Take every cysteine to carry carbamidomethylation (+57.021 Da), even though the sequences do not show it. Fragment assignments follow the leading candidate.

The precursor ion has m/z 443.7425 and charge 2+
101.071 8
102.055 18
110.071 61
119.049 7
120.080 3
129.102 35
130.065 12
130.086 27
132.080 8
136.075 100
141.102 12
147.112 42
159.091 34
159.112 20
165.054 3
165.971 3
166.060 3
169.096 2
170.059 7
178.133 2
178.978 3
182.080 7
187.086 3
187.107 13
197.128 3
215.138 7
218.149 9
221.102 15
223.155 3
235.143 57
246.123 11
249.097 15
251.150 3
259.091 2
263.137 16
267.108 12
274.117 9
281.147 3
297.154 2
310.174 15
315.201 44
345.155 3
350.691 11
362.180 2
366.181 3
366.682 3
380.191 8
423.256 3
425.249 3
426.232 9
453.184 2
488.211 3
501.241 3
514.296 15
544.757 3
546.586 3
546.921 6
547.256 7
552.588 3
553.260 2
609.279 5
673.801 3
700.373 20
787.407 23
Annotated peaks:
147.112: y1
218.149: y2
315.201: y3
514.296: y5
700.373: y6
350.691: y6++
787.407: y7
187.107: b2
129.102: y1-H2O
130.086: y1-NH3
425.249: y4-H2O
426.232: y4-NH3
169.096: b2-H2O
159.112: a2
297.154: internal AQP
345.155: internal SWA
101.071: immonium Q
159.091: immonium W
Top candidate: VSWAQPAK (secure)
Modified residues: none; Chemical formula: C41H63N11O11; Precursor mass error: -0.5 ppm; Share of listed intensity explained: 40%; Bond coverage: 6 of 7; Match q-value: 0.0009; Protein: Fibronectin type III domain containing protein (Bm4801, A0A4E9F3V9); Organism: Brugia malayi; Measured neutral mass: 885.470 Da

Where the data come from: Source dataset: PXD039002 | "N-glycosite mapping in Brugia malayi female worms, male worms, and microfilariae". Source organism: Brugia malayi. Experimental condition: material: whole worms; time: adult female; treatment: PNGase F deglycosylation in 18O water; extract: total tryptic peptides (no enrichment). Proteins were proteolysed with trypsin. Recorded with HCD fragmentation (instrument: Q Exactive).